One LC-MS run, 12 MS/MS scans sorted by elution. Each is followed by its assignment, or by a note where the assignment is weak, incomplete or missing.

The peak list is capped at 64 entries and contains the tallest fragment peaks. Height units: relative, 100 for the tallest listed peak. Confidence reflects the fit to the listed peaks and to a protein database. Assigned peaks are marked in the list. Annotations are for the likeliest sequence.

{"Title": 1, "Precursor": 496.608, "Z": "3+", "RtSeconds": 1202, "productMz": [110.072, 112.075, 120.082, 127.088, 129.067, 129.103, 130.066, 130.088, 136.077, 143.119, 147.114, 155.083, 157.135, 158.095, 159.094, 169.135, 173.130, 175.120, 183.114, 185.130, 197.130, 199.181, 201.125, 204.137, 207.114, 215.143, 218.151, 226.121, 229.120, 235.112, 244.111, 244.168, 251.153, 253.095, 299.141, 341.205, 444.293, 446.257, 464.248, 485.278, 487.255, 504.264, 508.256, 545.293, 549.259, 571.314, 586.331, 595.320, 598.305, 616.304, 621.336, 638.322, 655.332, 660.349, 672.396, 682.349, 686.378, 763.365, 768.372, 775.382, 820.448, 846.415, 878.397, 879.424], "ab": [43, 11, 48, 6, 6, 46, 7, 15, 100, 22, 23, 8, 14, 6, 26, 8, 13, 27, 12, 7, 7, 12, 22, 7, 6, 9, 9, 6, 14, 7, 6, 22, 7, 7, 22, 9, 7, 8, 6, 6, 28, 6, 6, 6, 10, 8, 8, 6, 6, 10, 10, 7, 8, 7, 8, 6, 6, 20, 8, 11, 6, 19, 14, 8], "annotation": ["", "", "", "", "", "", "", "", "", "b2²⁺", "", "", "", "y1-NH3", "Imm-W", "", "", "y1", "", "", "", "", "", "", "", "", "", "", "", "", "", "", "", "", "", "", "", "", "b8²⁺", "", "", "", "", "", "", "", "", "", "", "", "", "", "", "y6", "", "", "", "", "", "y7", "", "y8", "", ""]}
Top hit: KK[Dimethyl]NWGADVVAESR (30%) or K[Dimethyl]KNWGADVVAESR (10%) or DIFRQLEVSQPR (5%)

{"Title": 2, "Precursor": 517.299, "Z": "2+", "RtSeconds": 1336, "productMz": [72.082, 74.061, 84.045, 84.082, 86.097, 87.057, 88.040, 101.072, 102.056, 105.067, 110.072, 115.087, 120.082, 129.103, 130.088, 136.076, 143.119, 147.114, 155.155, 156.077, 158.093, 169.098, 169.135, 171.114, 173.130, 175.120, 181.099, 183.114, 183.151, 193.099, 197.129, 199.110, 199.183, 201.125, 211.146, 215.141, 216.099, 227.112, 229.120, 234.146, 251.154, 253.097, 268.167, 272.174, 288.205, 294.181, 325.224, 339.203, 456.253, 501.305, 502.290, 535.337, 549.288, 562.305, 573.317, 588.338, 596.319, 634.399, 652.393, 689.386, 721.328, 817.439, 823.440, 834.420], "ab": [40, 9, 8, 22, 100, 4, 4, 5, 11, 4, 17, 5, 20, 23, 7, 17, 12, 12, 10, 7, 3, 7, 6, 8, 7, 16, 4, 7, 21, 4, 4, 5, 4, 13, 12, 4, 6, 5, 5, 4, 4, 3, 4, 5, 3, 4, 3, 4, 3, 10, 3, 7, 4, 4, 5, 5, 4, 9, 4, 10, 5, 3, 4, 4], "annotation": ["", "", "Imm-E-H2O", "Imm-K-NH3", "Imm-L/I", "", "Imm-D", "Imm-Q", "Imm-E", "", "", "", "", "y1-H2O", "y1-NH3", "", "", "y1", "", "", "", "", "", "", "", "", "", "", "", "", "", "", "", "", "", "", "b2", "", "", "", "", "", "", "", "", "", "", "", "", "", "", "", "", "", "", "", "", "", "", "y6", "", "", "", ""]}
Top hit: SQKDIEGKK as its M+1 isotope (15%) or SQKRSAVEK as its M+1 isotope (15%)

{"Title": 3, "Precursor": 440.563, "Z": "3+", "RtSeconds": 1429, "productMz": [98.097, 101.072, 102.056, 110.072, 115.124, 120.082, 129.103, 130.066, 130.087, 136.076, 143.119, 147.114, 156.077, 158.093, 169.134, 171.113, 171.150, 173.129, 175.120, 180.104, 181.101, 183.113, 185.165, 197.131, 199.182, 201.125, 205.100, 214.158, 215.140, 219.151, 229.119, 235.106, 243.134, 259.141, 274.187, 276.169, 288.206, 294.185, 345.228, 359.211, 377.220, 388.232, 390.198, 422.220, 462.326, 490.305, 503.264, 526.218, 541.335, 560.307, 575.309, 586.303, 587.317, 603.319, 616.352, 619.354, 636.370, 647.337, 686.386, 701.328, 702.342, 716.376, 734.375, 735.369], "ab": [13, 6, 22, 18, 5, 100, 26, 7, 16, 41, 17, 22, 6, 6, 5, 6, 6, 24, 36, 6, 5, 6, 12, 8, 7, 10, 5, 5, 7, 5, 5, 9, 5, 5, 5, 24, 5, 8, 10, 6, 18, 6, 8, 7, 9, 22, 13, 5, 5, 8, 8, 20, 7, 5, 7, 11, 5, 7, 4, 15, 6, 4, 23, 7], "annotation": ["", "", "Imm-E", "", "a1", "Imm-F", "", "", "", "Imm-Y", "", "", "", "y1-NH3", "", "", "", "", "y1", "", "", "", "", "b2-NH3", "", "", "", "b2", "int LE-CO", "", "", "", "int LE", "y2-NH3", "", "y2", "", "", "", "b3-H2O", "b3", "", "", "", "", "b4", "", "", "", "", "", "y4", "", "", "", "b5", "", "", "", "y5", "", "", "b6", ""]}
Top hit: K[Methyl]AYLEDFYTR (85%)
Explained intensity: 49% | Backbone bonds with an ion: 7 of 9 | Species: Homo sapiens

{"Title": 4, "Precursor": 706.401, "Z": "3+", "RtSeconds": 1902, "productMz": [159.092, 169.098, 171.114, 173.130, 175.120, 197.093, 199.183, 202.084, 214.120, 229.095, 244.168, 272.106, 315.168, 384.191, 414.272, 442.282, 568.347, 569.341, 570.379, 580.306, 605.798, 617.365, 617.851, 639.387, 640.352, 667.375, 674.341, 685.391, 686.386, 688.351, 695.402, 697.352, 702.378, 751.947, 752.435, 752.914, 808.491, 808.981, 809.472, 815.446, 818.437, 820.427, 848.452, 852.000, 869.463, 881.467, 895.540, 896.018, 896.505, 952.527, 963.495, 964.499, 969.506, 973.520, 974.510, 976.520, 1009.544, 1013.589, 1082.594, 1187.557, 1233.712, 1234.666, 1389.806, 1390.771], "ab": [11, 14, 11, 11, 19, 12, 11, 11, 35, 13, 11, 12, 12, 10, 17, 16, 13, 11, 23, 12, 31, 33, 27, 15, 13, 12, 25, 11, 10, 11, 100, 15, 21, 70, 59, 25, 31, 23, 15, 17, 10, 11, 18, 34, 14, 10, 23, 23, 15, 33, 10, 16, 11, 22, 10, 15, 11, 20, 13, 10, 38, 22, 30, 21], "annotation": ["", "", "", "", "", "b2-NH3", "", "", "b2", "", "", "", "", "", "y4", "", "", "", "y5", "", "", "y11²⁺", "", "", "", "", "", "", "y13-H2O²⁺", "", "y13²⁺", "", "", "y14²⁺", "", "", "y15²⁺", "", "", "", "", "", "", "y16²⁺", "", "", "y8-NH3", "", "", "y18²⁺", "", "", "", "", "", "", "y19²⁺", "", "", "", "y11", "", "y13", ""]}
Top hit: VNNSSLIGVGYTQTLRPGVK[Methyl] (35%)

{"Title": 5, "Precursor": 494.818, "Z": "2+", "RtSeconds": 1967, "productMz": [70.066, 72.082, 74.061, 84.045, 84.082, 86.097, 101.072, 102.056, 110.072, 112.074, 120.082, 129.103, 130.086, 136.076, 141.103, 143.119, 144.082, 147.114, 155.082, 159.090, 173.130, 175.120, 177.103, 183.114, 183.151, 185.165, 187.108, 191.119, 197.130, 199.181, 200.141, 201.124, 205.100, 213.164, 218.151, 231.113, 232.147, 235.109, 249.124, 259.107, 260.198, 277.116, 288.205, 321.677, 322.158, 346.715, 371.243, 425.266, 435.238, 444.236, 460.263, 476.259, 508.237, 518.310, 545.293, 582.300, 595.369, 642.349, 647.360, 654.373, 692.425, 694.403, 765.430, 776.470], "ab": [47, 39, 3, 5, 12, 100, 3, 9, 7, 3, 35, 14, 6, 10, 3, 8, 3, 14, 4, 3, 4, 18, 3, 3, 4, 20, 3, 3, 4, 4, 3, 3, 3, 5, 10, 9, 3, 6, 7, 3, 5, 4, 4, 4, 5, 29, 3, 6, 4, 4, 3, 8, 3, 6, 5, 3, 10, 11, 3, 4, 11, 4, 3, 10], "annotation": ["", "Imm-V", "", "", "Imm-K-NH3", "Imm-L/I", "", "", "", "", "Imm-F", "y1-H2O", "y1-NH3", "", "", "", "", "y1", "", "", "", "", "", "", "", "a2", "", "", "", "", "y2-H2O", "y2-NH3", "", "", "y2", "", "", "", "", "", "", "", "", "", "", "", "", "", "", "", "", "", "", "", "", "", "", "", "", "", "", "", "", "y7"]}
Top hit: VLGFVK[Formyl]VAK (30%)

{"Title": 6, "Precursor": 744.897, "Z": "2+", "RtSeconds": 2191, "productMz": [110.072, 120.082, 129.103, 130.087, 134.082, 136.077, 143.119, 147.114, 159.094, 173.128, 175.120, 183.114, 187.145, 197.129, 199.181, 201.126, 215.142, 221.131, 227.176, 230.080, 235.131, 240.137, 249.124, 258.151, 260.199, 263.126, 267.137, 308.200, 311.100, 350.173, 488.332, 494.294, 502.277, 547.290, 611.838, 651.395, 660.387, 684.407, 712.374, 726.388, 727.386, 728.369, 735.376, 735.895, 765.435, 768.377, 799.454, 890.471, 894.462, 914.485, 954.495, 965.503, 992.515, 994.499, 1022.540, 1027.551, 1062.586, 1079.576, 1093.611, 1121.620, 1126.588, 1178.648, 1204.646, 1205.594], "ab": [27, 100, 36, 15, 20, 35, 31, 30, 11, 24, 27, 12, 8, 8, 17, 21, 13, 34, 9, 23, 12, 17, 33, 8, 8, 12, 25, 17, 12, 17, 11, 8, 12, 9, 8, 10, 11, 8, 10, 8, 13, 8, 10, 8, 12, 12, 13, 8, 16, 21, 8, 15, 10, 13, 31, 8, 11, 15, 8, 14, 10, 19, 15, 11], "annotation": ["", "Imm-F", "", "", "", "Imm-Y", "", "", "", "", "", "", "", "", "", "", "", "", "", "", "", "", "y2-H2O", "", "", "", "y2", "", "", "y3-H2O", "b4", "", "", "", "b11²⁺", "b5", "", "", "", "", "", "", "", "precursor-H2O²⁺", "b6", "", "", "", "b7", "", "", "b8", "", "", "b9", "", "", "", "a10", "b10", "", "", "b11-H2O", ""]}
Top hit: VFK[Methyl]VYNEAGVTFT (85%)
Explained intensity: 34% | Backbone bonds with an ion: 8 of 12 | Species: Homo sapiens

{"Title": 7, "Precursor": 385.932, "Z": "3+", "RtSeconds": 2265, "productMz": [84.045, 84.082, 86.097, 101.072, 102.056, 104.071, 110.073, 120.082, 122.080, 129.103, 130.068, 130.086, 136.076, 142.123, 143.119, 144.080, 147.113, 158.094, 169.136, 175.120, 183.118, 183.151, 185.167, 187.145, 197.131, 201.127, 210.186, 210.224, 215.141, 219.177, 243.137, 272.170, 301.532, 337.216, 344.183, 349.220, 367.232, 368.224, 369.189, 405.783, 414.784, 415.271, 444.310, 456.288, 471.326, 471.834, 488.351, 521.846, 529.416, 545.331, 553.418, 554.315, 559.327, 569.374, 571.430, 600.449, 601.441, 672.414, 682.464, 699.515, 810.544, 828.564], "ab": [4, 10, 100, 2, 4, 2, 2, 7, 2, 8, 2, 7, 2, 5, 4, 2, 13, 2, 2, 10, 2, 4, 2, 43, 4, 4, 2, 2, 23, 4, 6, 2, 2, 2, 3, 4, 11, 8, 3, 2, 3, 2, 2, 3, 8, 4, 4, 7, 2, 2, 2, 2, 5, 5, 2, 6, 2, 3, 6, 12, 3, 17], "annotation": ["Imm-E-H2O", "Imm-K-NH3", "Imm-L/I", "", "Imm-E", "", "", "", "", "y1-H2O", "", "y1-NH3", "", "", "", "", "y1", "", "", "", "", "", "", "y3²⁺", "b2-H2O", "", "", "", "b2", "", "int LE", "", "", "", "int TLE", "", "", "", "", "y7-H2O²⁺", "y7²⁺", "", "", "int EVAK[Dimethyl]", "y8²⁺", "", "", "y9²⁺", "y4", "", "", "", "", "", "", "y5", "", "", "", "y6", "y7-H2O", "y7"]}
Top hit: ITLEVAK[Dimethyl]LIK (85%)
Explained intensity: 68% | Backbone bonds with an ion: 8 of 9 | Species: Homo sapiens

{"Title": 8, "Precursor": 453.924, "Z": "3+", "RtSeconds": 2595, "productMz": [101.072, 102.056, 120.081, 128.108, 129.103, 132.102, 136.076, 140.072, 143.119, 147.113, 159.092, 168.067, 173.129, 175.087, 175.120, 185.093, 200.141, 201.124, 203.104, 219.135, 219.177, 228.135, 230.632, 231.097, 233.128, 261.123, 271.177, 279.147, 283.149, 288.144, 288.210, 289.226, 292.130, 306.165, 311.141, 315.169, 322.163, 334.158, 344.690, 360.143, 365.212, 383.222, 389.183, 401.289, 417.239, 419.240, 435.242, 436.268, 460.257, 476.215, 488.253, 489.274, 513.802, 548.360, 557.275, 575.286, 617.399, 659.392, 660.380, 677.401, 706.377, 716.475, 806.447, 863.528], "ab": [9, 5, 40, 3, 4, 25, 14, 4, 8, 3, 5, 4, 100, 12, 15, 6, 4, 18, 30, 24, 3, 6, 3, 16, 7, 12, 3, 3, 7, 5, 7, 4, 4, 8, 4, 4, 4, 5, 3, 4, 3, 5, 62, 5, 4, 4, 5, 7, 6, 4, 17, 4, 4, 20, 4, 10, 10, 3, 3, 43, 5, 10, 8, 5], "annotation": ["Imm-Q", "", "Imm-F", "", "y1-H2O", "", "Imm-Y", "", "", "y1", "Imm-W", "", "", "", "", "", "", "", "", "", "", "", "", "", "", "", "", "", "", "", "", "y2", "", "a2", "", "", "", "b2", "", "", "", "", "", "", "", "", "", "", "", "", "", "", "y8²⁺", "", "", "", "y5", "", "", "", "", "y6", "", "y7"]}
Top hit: FWYFVSQLK[Methyl]K (60%)

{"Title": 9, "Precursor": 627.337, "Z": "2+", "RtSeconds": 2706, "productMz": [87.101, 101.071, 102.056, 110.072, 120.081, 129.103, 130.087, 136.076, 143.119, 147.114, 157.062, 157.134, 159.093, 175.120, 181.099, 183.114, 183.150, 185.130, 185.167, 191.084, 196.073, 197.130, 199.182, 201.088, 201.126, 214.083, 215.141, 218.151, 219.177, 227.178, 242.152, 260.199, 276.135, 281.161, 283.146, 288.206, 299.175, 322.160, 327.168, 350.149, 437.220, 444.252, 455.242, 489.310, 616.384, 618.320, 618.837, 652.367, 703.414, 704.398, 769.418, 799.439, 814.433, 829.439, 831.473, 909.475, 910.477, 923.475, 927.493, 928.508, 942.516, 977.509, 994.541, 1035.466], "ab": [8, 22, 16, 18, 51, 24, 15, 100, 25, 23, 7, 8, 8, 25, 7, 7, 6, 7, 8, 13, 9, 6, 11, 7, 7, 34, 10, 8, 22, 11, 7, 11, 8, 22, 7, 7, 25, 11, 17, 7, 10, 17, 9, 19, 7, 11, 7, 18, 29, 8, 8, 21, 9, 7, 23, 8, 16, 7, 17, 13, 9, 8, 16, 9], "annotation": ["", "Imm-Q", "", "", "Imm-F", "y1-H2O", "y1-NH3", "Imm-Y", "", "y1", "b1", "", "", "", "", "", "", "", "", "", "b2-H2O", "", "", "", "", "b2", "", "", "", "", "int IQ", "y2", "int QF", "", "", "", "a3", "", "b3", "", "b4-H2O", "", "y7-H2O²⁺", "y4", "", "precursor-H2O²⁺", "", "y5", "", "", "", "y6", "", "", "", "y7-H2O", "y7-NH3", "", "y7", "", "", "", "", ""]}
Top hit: [Formyl]-QGIQFYTQLK (90%)
Explained intensity: 51% | Backbone bonds with an ion: 8 of 9 | Species: Homo sapiens

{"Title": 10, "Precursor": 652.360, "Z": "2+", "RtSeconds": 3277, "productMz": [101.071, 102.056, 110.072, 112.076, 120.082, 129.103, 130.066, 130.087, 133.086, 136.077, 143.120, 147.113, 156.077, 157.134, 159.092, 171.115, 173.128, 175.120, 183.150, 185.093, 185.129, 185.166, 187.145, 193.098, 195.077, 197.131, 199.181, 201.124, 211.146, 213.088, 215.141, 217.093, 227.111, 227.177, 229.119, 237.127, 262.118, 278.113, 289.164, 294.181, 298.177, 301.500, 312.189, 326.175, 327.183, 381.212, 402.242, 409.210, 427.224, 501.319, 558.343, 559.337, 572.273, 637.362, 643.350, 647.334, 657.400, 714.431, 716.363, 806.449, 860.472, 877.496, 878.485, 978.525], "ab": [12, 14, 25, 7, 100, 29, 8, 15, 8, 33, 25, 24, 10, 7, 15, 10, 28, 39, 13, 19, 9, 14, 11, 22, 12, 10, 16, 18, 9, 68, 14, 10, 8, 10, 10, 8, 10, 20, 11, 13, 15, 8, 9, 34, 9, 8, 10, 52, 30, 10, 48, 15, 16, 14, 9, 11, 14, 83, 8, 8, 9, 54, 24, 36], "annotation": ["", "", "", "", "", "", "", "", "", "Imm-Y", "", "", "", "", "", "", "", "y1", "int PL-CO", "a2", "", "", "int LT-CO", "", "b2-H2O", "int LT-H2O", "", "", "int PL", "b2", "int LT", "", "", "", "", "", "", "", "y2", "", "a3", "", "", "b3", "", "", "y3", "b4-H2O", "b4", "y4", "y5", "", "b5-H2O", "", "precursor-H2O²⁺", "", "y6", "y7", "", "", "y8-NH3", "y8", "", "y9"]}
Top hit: [Formyl]-SPLTYGVGVLNR (90%)
Explained intensity: 52% | Backbone bonds with an ion: 10 of 11

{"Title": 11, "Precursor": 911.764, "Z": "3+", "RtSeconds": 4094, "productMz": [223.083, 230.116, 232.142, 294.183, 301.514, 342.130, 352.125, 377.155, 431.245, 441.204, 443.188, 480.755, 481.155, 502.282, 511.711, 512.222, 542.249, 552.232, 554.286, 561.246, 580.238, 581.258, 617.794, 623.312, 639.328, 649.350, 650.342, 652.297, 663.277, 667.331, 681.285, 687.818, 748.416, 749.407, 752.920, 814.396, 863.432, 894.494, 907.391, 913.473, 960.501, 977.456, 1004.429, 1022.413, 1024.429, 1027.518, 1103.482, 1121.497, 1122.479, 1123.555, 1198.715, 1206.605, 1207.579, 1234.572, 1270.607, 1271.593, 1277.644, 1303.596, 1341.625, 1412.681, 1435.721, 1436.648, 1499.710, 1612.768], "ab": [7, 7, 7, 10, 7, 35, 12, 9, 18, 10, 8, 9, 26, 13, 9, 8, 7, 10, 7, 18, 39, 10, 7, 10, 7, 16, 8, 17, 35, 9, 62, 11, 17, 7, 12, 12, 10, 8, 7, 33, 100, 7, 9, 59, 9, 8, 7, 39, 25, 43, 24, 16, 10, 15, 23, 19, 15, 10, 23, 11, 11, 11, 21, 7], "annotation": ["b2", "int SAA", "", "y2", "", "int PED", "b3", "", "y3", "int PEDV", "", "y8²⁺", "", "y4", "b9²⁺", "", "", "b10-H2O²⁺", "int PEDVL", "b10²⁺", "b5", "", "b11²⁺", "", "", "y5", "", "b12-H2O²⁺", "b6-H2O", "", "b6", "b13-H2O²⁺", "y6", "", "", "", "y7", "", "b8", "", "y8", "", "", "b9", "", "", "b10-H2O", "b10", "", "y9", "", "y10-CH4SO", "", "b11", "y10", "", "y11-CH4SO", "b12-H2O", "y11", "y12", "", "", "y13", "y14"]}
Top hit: [Formyl]-HGEEVTPEDVLSAAM[Oxidation]YPDVFAHFK (80%)

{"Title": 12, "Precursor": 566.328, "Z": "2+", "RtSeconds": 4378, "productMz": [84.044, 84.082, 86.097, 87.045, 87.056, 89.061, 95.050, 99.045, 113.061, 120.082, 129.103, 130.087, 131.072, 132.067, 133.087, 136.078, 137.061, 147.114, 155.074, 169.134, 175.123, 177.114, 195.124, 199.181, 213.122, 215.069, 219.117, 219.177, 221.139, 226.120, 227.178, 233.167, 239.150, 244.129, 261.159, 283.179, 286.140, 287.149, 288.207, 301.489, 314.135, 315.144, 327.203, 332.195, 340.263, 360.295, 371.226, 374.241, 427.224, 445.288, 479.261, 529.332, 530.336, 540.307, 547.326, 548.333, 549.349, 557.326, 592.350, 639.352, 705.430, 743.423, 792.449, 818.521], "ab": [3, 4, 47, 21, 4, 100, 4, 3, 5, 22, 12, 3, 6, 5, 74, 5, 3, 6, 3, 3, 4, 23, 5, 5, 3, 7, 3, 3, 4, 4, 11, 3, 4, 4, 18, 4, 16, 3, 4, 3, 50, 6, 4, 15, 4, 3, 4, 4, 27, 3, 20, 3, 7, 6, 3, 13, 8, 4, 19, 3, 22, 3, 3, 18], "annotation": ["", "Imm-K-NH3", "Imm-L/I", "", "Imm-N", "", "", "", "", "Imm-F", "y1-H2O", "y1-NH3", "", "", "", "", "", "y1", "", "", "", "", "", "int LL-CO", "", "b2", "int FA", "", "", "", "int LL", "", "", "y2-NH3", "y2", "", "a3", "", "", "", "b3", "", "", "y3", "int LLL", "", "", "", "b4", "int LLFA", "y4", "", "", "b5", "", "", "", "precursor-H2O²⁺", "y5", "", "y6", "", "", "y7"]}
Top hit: [Formyl]-DAVLLLFANK (90%)
Explained intensity: 49% | Backbone bonds with an ion: 8 of 9 | Species: Homo sapiens

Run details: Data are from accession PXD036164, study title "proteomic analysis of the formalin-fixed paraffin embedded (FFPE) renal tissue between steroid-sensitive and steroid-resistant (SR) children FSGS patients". The biological material was derived from Homo sapiens. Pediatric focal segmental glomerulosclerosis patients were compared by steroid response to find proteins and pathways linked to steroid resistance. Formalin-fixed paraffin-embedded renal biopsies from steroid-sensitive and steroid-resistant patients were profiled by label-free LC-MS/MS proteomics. FFPE sections deparaffinized (xylene, ethanol series), lysed/reduced/alkylated at 99°C, trypsin digested, C18 desalted; EASY-nLC 1200 C18 75 min gradient on Q Exactive HF-X, DDA, HCD. Sample conditions: material: kidney biopsy, formalin-fixed paraffin-embedded; clinical group: focal segmental glomerulosclerosis (children). The peptides come from proteins digested with trypsin. For these spectra the fragmentation method was HCD.